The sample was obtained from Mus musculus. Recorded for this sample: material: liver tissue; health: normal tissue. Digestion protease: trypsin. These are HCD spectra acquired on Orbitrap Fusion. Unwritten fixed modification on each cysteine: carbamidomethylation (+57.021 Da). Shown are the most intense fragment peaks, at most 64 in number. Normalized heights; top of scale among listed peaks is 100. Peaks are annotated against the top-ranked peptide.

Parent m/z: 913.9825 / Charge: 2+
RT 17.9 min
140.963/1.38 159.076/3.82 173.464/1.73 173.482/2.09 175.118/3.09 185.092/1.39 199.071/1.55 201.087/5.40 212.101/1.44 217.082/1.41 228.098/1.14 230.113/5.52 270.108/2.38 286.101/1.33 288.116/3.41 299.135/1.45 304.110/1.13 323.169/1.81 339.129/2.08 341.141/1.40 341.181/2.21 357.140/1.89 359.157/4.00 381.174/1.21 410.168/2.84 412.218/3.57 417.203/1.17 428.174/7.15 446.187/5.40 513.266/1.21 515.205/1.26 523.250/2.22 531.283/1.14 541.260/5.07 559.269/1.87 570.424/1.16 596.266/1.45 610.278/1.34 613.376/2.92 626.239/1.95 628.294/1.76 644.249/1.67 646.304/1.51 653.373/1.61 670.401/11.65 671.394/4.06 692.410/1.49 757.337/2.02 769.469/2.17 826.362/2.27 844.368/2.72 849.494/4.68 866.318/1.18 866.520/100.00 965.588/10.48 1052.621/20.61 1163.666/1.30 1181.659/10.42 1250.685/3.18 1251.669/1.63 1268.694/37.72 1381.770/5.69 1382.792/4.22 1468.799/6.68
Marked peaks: 159.076 (b2); 175.118 (y1); 199.071 (int(ES-H2O)); 201.087 (int(AE)); 212.101 (b3-H2O); 217.082 (int(ES)); 230.113 (b3); 270.108 (int(AES-H2O)); 288.116 (int(AES)); 341.141 (b4-H2O); 359.157 (b4); 428.174 (b5-H2O); 446.187 (b5); 541.260 (b6-H2O); 559.269 (b6); 613.376 (y4); 628.294 (b7-H2O); 646.304 (b7); 653.373 (y5-NH3); 670.401 (y5); 692.410 (int(PVGPK(gg)V)); 757.337 (b8-H2O); 769.469 (y6); 844.368 (b9-H2O); 849.494 (y7-NH3); 866.520 (y7); 965.588 (y8); 1052.621 (y9); 1163.666 (y10-H2O); 1181.659 (y10); 1250.685 (y11-H2O); 1251.669 (y11-NH3); 1268.694 (y11); 1381.770 (y12); 1468.799 (y13)
Plausible peptides:
1. SAAESISESVPVGPK(gg)VR: 99%
Chemical formula: C77H131N23O28
Precursor error: -1.6 ppm
Share of listed intensity explained: 84%
Bonds covered: 13 of 16
Protein match: Ubiquitin carboxyl-terminal hydrolase 5 (Usp5, P56399)
Residues: 779-795
Species: Mus musculus
Precursor neutral mass: 1825.950 Da